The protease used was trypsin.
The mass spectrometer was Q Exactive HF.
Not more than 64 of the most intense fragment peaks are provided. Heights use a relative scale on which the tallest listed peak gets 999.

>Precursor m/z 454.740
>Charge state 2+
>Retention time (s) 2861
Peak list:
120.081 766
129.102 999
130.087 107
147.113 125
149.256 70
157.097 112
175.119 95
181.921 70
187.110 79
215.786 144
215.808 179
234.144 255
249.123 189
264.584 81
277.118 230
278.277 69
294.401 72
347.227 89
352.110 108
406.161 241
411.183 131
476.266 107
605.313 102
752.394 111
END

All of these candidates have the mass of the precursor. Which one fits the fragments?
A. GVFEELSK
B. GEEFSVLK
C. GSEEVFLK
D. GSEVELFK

(A)
The matched b and y ions number 7 for A, 1 for B, 1 for C and 1 for D.

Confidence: 99%
Interpreted peaks: 147.113 y(1); 234.144 y(2); 347.227 y(3); 476.266 y(4); 605.313 y(5); 752.394 y(6); 157.097 b(2); 130.087 y(1)-NH3; 129.102 a(2); 249.123 int(FE-CO); 277.118 int(FE); 406.161 int(FEE); 120.081 imm(F)